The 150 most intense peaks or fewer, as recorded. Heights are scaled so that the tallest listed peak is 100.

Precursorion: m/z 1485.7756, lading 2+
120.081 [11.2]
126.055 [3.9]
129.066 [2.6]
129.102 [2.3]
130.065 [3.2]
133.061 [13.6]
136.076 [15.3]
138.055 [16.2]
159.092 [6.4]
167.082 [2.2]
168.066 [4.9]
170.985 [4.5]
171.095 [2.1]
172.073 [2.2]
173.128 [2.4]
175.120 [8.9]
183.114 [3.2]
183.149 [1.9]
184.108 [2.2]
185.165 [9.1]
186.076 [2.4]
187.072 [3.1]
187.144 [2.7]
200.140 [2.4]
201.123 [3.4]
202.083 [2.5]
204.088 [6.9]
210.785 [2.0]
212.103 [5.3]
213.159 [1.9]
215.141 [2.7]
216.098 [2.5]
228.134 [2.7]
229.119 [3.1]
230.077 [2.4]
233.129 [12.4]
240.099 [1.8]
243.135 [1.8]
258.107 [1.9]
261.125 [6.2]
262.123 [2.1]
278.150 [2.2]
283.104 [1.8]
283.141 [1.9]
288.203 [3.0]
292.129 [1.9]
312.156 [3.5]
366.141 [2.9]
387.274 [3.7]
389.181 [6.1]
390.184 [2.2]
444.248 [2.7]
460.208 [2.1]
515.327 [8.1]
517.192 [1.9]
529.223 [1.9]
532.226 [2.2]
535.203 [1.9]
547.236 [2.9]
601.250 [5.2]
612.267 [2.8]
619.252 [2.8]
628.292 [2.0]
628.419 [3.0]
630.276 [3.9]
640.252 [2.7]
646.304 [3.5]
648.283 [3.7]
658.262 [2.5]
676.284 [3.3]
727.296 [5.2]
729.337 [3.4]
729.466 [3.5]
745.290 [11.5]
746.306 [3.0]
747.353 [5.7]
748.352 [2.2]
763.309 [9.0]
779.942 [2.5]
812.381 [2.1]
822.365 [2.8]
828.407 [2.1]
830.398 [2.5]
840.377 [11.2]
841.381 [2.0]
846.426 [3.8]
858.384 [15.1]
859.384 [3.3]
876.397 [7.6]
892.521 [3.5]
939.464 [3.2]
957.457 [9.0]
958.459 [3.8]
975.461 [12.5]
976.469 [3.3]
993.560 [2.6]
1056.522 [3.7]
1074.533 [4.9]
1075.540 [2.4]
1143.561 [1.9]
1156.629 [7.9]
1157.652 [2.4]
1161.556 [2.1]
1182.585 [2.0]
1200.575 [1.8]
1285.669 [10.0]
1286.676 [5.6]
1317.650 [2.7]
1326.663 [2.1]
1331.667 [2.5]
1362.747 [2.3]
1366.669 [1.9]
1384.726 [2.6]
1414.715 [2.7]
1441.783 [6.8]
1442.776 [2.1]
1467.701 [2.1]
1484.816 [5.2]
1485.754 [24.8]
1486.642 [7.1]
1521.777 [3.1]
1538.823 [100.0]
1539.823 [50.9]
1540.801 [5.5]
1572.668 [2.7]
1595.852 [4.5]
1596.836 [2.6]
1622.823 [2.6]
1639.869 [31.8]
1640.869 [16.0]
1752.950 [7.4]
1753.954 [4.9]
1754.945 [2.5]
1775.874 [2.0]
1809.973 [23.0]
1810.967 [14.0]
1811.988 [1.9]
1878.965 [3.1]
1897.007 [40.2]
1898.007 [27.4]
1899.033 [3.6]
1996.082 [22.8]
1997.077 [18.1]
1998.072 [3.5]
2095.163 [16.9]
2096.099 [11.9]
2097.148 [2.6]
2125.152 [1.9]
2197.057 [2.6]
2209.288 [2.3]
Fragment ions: y1 +R at 175.120, y2 +L at 288.203, y3 +V at 387.274, y4 +Q at 515.327, y5 +I at 628.419, y6 +T at 729.466, y7 +Y at 892.521, y8 +T at 993.560, y9 +Y at 1156.629, y10 +E at 1285.669, y11 +V at 1384.726, y12 +G at 1441.783, y13 +P at 1538.823, y14 +T at 1639.869, y15 +L at 1752.950, y16 +G at 1809.973, y17 +S at 1897.007, y18 +V at 1996.082, y19 +V at 2095.163, b2 +EV at 229.119, b5 +TSD at 532.226, b6 +S at 619.252, b7 +G at 676.284, b8 +S at 763.309, b9 +I at 876.397, b10 +V at 975.461, b11 +V at 1074.533, b12 +S at 1161.556, b14 +GL at 1331.667, y13-17 at 1521.777, y14-17 at 1622.823, y17-18 at 1878.965, b3-18 at 312.156, b6-18 at 601.250, b7-18 at 658.262, b8-18 at 745.290, b9-18 at 858.384, b10-18 at 957.457, b11-18 at 1056.522, b12-18 at 1143.561, b13-18 at 1200.575, b15-18 at 1414.715, a2 at 201.123, a7 at 648.283, internal IV-28 at 185.165, internal LT-28 at 187.144, internal QV-28 at 200.140, internal IV at 213.159, internal LT at 215.141, internal QV at 228.134, imm. Y at 136.076, b9-18 13C at 859.384, b10-18 13C at 958.459, b10 13C at 976.469, b11 13C at 1075.540, y10 13C at 1286.676, y12 13C at 1442.776, y13 13C at 1539.823, y14 13C at 1640.869, y15 13C at 1753.954, y15 13C2 at 1754.945, y16 13C at 1810.967, y17 13C at 1898.007, y18 13C at 1997.077, y18 13C2 at 1998.072
Candidate: EVTSDSGSIVVSGLTPGVEYTYTIQVLR (confidence 99%)
Explained intensity: 65%
Bond coverage: 24 of 27
Order not fixed by the main ion series: E1-V2, T3-D5

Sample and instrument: Sample details: strain: H9c2. Proteolysis was carried out with trypsin. The peptide ions were fragmented by HCD.